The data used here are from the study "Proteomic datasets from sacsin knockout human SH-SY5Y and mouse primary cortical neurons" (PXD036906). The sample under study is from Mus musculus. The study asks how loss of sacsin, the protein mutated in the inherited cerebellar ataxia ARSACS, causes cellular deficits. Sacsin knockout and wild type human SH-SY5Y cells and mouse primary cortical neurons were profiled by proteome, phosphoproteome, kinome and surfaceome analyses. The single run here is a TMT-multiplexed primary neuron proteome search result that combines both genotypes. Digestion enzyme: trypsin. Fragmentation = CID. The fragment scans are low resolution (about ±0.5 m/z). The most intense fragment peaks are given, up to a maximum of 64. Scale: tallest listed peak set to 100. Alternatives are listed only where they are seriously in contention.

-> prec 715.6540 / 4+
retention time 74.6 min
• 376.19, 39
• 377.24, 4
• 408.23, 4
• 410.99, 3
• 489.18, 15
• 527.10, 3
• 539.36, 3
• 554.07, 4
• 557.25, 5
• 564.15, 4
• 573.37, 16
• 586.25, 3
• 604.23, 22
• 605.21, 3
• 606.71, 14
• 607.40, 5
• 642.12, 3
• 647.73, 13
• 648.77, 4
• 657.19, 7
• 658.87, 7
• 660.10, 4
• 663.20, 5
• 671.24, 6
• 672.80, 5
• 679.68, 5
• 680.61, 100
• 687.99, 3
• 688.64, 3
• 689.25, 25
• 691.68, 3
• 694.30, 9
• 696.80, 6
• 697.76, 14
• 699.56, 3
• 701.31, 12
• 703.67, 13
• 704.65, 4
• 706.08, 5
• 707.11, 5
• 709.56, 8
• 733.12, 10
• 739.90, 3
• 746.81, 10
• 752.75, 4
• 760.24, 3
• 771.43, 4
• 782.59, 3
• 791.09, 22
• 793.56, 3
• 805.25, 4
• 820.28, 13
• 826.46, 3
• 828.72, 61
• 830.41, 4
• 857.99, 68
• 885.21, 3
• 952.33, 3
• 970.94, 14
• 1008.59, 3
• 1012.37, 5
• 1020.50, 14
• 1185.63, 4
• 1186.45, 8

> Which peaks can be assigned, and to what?
376.19: y1+, 489.18: y2+, 604.23: y3+, 820.28: y5+, 573.37: y8++, 557.25: b6++, 606.71: b7++, 680.61: b8++, 857.99: b11++, 970.94: b13++, 1020.50: b14++, 1186.45: b17++, 586.25: y3-H2O+, 377.24: y1+ 13C, 605.21: y3+ 13C

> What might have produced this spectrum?
[+229.1629]-IK[+229.1629]NEAVVFPEEPEVSEDLK[+229.1629] (0.99)

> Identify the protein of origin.
Calcium/calmodulin-dependent protein kinase kinase 1 (Camkk1, Q8VBY2), residues 365 to 383.

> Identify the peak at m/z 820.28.
The ion observed at m/z 820.28 is y5+. It represents the last 5 residues (SEDLK), charge 1+.

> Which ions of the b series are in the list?
b6, b7, b8, b11, b13, b14 and b17.

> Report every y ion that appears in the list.
y1, y2, y3, y5 and y8.